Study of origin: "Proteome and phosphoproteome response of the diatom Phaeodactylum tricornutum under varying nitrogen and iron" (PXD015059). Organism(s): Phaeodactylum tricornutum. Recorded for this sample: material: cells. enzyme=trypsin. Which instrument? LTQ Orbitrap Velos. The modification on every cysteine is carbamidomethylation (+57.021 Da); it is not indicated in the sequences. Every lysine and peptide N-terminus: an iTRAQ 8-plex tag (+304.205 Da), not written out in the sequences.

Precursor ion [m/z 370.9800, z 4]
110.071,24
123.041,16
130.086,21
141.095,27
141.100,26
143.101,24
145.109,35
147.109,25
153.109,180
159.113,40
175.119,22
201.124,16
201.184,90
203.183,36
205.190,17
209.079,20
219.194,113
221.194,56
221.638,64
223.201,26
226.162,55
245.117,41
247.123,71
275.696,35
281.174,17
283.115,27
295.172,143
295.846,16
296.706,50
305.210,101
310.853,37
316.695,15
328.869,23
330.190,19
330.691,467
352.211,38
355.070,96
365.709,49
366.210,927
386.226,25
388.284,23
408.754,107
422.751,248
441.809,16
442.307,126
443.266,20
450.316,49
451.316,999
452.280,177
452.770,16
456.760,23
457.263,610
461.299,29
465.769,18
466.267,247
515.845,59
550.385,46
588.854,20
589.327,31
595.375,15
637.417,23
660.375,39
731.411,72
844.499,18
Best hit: HFAALSVK
Certainty: confident, 99%
Calculated mass: 1479.9023 Da; Mass error: -7.7 ppm; Explained intensity: 67%; Bonds covered: 7 of 7; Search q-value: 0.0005; Protein: Uncharacterized protein (PTTT1_LOCUS9368, A0A8J9X410); Position in protein: 4-11; Observed mass: 1479.891 Da
Peak identities:
m/z 451.316: y1+ +K
m/z 226.162: y1++
m/z 550.385: y2+ +V
m/z 275.696: y2++
m/z 637.417: y3+ +S
m/z 221.638: b1++ +H
m/z 295.172: b2++ +F
m/z 660.375: b3+ +A
m/z 330.691: b3++
m/z 731.411: b4+ +A
m/z 366.210: b4++
m/z 844.499: b5+ +L
m/z 422.751: b5++
m/z 466.267: b6++ +S
m/z 457.263: b6-H2O++
m/z 201.124: int LS
m/z 110.071: imm. H
m/z 305.210: tag ion